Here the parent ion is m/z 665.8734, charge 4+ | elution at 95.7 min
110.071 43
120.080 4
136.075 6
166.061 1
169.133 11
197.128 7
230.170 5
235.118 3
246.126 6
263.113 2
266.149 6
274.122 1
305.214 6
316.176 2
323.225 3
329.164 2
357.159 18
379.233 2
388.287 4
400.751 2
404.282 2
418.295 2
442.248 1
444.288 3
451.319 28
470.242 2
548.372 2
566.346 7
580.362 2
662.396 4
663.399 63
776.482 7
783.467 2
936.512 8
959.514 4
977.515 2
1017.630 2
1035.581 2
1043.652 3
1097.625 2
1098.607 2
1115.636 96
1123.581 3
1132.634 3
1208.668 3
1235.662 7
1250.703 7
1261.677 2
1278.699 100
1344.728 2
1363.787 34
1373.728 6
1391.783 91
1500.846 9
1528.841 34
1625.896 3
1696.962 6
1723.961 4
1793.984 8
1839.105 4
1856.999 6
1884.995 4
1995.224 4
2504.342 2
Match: [+304.2071]-RPIELSDYIHPVC[+57.0215]LPDK[+304.2071]
Estimated confidence: firm, 99%
Theoretical neutral mass: 2659.4653 Da | Error: -0.3 ppm | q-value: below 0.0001 | Protein match: Prothrombin (F2, P00735) | Location: 473-489 | Species: Bos taurus | Neutral mass: 2659.464 Da | Residues the ladder does not order: R1-E4, L5-D7
Assigned peaks: 451.319 [y(1) +K[+304.2071]] | 566.346 [y(2) +D] | 663.399 [y(3) +P] | 776.482 [y(4) +L] | 936.512 [y(5) +C[+57.0215]] | 1035.581 [y(6) +V] | 1132.634 [y(7) +P] | 400.751 [b(4)^2] | 1115.636 [b(7) +LSD] | 1278.699 [b(8) +Y] | 1391.783 [b(9) +I] | 1528.841 [b(10) +H] | 1625.896 [b(11) +P] | 1884.995 [b(13) +VC[+57.0215]] | 783.467 [b(4)-NH3] | 1097.625 [b(7)-H2O] | 1098.607 [b(7)-NH3] | 1261.677 [b(8)-NH3] | 1250.703 [a(8)] | 1363.787 [a(9)] | 1500.846 [a(10)] | 1856.999 [a(13)] | 169.133 [PV-CO internal] | 197.128 [PV internal] | 235.118 [HP internal] | 246.126 [C[+57.0215]L-CO internal] | 274.122 [C[+57.0215]L internal] | 357.159 [PVC[+57.0215] internal] | 470.242 [PVC[+57.0215]L internal] | 110.071 [imm H] | 136.075 [imm Y] | 305.214 [whole tag]

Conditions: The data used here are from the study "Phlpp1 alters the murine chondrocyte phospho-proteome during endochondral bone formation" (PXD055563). Organism of origin: Mus musculus. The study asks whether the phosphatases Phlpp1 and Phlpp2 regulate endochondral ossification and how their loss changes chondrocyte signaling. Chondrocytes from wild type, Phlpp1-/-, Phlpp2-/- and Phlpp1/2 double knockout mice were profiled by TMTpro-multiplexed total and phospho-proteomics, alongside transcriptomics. Peptides were produced with trypsin as the protease. Instrument used: Orbitrap Fusion Lumos.